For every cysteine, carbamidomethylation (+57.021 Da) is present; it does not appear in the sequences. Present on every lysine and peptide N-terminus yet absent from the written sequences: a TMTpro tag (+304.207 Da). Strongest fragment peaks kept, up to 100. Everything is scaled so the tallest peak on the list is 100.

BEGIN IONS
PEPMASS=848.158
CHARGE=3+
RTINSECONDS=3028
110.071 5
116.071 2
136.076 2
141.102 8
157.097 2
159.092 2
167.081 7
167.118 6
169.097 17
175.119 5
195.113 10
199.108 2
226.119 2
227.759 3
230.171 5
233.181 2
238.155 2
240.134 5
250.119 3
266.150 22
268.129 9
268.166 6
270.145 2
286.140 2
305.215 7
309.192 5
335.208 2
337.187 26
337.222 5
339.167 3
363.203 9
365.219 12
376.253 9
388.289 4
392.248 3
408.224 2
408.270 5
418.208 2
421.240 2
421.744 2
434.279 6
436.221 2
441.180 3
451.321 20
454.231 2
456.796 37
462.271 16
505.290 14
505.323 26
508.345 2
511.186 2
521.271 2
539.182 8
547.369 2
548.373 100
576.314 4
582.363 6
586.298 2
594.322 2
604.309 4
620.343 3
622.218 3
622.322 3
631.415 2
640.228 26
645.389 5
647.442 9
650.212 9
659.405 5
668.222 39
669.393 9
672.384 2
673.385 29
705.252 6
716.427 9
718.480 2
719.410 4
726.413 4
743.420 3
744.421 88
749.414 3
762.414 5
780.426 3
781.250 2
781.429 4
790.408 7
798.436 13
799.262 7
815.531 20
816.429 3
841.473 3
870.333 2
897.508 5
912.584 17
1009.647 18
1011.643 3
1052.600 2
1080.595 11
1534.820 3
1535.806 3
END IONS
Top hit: AEPAAPPAAPSTPAPPPAVPK
Estimated probability: 99%
Calculated mass: 2541.4452 Da | Share of listed intensity explained: 67% | Backbone bonds with an ion: 13 of 20 | Taxon: Homo sapiens | Stretches of unproven order: P3-A4, P7-A9, P10-A14
Identified fragments:
m/z 141.102: int. PA-CO
m/z 167.118: int. PP-CO
m/z 169.097: int. PA
m/z 195.113: int. PP
m/z 199.108: int. TP
m/z 240.134: int. PAA
m/z 266.150: int. APP
m/z 268.129: int. PST-H2O
m/z 268.166: int. PAV
m/z 270.145: int. TPA
m/z 286.140: int. PST
m/z 305.215: whole tag
m/z 337.187: int. PAAP
m/z 363.203: int. PAPP
m/z 365.219: int. PPAV
m/z 376.253: b1
m/z 408.270: y5²⁺
m/z 451.321: y1
m/z 454.231: int. PSTPA
m/z 456.796: y6²⁺
m/z 462.271: int. PPPAV
m/z 505.290: b2
m/z 505.323: y7²⁺
m/z 521.271: int. PPAAPS
m/z 548.373: y2
m/z 645.389: a4
m/z 647.442: y3
m/z 673.385: b4
m/z 716.427: a5
m/z 718.480: y4
m/z 726.413: b5-H2O
m/z 744.421: b5
m/z 815.531: y5
m/z 841.473: b6
m/z 912.584: y6
m/z 1009.647: y7
m/z 1080.595: b9

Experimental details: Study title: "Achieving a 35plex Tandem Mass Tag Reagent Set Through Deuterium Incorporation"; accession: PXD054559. Sample source (organism): Homo sapiens. Protein digestion was performed with trypsin. The peptide ions were fragmented by HCD.